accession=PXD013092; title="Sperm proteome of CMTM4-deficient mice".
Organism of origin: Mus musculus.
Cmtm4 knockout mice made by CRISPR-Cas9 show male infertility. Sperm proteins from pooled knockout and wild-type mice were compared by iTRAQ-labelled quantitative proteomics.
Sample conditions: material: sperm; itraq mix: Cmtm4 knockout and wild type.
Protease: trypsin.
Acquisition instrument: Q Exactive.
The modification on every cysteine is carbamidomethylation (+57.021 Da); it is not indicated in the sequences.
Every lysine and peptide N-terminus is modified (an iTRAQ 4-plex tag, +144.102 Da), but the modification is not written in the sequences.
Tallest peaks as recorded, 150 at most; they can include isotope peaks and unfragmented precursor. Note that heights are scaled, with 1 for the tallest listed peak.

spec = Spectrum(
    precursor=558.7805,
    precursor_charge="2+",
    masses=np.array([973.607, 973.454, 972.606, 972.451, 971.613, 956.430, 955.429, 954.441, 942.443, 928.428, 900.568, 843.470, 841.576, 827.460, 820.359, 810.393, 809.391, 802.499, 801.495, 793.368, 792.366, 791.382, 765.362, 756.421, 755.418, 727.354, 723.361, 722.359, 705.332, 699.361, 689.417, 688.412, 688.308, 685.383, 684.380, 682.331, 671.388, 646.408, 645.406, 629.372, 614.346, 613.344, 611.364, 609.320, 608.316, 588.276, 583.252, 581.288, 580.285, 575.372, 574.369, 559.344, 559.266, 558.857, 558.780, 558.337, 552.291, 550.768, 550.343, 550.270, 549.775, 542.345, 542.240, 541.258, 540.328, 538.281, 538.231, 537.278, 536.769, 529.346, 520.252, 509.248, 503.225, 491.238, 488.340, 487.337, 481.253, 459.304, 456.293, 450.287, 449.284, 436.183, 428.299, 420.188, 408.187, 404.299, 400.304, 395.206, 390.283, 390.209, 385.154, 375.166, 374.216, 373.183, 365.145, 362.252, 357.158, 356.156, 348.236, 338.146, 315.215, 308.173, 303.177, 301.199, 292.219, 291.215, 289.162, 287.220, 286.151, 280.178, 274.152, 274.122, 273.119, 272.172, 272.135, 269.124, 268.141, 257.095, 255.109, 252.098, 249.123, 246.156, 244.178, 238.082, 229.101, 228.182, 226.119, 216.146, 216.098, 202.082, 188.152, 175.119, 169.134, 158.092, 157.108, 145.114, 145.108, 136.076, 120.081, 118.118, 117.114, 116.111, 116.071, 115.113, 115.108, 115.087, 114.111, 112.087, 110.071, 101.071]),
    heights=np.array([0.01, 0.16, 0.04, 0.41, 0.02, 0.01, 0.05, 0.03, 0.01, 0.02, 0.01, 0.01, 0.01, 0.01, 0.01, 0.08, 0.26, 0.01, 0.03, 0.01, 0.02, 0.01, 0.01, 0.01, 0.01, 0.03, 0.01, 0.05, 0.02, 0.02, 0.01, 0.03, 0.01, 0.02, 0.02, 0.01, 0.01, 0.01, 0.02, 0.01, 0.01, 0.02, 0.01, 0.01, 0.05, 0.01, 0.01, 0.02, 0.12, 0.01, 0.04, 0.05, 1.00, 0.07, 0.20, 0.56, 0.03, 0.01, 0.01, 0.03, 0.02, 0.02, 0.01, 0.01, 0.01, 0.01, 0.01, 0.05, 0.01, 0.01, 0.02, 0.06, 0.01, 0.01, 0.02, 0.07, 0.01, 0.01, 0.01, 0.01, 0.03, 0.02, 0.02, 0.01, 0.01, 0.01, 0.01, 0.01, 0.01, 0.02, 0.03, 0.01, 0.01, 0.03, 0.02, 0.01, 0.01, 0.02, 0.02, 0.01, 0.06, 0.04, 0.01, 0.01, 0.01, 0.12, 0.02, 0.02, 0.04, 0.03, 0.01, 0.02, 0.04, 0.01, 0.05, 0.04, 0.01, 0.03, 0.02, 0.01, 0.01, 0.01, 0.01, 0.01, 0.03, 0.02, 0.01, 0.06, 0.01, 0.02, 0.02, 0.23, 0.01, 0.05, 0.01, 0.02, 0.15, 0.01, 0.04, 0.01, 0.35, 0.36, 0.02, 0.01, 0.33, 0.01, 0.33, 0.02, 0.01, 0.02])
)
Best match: YSNAFTNR
Conf.: confident
Also possible: n/a
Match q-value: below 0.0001; Organism: Mus musculus; Precursor neutral mass: 1115.546 Da; Residues whose order the peaks leave open: none
Fragment matches: 175.119 is y_1 | 289.162 is y_2 | 390.209 is y_3 | 537.278 is y_4 | 608.316 is y_5 | 722.359 is y_6 | 809.391 is y_7 | 308.173 is b_1 | 395.206 is b_2 | 509.248 is b_3 | 580.285 is b_4 | 727.354 is b_5 | 942.443 is b_7 | 157.108 is y_1-H2O | 158.092 is y_1-NH3 | 272.135 is y_2-NH3 | 373.183 is y_3-NH3 | 520.252 is y_4-NH3 | 705.332 is y_6-NH3 | 791.382 is y_7-H2O | 792.366 is y_7-NH3 | 491.238 is b_3-H2O | 280.178 is a_1 | 481.253 is a_3 | 552.291 is a_4 | 699.361 is a_5 | 549.775 is precursor-H2O(2+) | 550.270 is precursor-NH3(2+) | 558.780 is precursor(2+) | 255.109 is internal SNA-H2O | 273.119 is internal SNA | 420.188 is internal SNAF | 112.087 is R-NH3 immonium | 120.081 is F immonium | 136.076 is Y immonium | 145.108 is cleaved tag | 114.111 is reporter ion | 115.108 is reporter ion | 115.113 is reporter ion | 116.111 is reporter ion | 117.114 is reporter ion | 118.118 is reporter ion iso1 | 274.122 is internal SNA iso1 | 538.281 is y_4 iso1 | 550.768 is precursor-NH3(2+) iso1 | 581.288 is b_4 iso1 | 609.320 is y_5 iso1 | 723.361 is y_6 iso1 | 793.368 is y_7-NH3 iso1 | 810.393 is y_7 iso1